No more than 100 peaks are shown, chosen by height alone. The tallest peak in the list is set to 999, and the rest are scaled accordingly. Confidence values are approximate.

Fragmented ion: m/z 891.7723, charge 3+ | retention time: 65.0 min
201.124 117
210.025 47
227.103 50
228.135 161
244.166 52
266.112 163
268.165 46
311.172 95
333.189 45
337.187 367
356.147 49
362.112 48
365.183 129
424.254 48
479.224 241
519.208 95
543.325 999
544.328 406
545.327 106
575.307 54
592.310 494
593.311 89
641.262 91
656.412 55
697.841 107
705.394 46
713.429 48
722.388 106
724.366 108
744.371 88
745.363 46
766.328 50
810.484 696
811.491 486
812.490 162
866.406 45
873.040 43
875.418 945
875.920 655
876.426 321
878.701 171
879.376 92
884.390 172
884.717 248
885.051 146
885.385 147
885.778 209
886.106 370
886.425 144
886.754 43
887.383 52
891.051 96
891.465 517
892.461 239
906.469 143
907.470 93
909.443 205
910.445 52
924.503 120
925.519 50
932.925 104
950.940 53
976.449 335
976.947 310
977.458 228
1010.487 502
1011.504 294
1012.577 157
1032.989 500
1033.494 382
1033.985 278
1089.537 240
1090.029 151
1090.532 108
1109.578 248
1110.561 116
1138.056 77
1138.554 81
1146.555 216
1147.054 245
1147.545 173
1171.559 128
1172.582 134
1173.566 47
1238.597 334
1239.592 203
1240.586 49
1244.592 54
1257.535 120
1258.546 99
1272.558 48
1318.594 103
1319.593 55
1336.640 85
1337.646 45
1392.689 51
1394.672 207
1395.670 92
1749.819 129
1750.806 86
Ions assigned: 724.37 y5, 909.44 y7 +GQ, 1010.49 y8 +T, 1109.58 y9 +V, 1238.60 y10 +E, 1394.67 y12 +GV, 697.84 y12^2, 1749.82 y15 +PEQ(deam), 875.42 y15^2, 932.93 y16^2 +D, 976.45 y17^2 +S, 1032.99 y18^2 +L, 1089.54 y19^2 +L, 1146.56 y20^2 +N, 1244.59 y22^2 +PV, 1336.64 b13, 866.41 y15-H2O^2, 1138.06 y20-NH3^2, 266.11 b3-NH3, 365.18 b4-NH3, 479.22 b5-NH3, 592.31 b6-NH3, 705.39 b7-NH3, 906.47 b9-H2O, 885.78 parent-H2O^3, 201.12 int(LS), 227.10 int(PE), 228.14 int(NL), 311.17 int(PVN), 356.15 int(PEQ(deam)), 424.25 int(PVNL), 593.31 b6-NH3 isotope, 875.92 y15^2 isotope, 876.43 y15^2 2nd isotope, 886.11 parent-H2O^3 isotope, 907.47 b9-H2O isotope, 910.45 y7 isotope, 976.95 y17^2 isotope, 1033.49 y18^2 isotope, 1090.03 y19^2 isotope, 1090.53 y19^2 2nd isotope, 1138.55 y20-NH3^2 isotope, 1147.05 y20^2 isotope, 1239.59 y10 isotope, 1240.59 y10 2nd isotope, 1337.65 b13 isotope, 1395.67 y12 isotope
Proposed peptide: QGPVNLLSDPEQ(deam)GVEVTGQYEREK (very high, 98%)
Modified residues: deamidation on Q12; Monoisotopic mass: 2672.2930 Da; Bonds covered: 14 of 23; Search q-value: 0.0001; Protein match: Inter-alpha-trypsin inhibitor heavy chain H4 (ITIH4, Q14624); Taxon: Homo sapiens

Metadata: Source organism: Homo sapiens. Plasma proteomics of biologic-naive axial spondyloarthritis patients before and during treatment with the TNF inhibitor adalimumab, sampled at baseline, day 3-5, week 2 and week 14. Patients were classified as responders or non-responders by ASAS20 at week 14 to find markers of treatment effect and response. The peptides come from proteins digested with trypsin. Instrument used: Q Exactive HF.